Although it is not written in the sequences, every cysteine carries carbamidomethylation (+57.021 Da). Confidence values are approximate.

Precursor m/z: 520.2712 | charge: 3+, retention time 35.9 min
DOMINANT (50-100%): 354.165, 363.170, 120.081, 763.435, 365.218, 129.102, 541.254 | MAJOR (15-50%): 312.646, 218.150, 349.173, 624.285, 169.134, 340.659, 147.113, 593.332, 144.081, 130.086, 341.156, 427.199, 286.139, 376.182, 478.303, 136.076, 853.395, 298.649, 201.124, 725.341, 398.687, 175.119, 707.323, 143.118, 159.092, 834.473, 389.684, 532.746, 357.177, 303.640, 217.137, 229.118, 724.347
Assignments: y1 147.113 | y2 218.150 | y3 365.218 | y4 478.303 | y5 593.332 | y7 763.435 | y8 834.473 | b5 624.285 | b5++ 312.646 | b6++ 363.170 | b7++ 398.687 | b8 853.395 | b8++ 427.199 | b10++ 541.254 | y1-H2O 129.102 | y1-NH3 130.086 | y2-NH3 201.124 | b5-H2O++ 303.640 | b6-H2O 707.323 | b6-H2O++ 354.165 | b7-H2O++ 389.684 | b10-NH3++ 532.746 | int ID 229.118 | int GID 286.139 | int AGID 357.177 | imm. F 120.081
Matches:
* HRESNTAGIDIFAK (0.99)
Mods: none
Formula: C67H107N21O22
Monoisotopic mass: 1557.7900 Da
Error: +1.2 ppm
Intensity explained: 72%
Backbone bonds with an ion: 9 of 13
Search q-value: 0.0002
Precursor neutral mass: 1557.792 Da

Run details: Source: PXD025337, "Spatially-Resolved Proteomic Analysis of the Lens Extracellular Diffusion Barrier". The sample is from Bos taurus. Experimental condition: material: lens cortex (laser capture microdissected). Proteolytic enzyme: trypsin. Instrument: Q Exactive Plus, HCD.